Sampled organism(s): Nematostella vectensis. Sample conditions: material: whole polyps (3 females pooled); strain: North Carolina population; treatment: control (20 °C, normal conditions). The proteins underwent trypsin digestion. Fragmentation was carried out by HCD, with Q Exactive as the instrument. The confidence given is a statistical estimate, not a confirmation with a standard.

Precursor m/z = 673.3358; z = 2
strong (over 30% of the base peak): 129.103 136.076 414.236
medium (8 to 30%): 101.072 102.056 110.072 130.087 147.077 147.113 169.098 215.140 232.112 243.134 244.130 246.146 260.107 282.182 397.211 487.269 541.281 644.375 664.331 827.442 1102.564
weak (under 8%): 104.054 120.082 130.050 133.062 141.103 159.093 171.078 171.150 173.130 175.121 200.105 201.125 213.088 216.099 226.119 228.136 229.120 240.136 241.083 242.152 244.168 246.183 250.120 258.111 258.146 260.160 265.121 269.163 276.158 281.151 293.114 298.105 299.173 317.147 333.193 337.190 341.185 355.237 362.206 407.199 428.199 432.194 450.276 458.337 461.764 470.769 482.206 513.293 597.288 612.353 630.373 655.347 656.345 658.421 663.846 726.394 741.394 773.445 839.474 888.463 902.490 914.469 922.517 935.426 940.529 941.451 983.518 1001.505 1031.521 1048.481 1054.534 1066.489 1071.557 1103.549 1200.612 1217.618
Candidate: QGEEEDAEVIVK
Probability correct: 0.85
Not ruled out: anything else (confidence 0.15)
PTMs: none | Elemental formula: C56H92N14O24 | Theoretical neutral mass: 1344.6409 Da | Mass error: +12.0 ppm | Share of listed intensity explained: 16% | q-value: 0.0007 | Protein: RRM domain-containing protein (NEMVEDRAFT_v1g89765, A7RQK4) | Taxon: Nematostella vectensis | Stretches of unproven order: Q1-E4, A7-E8, V9-I10
Ion assignments:
ion	m/z
a1	101.07
imm. E	102.06
y1-H2O	129.10
y1-NH3	130.09
y1	147.11
y2	246.18
b3-NH3	298.11
y4	458.34
y6	658.42
prec-H2O++	664.33
y7	773.45
y8	902.49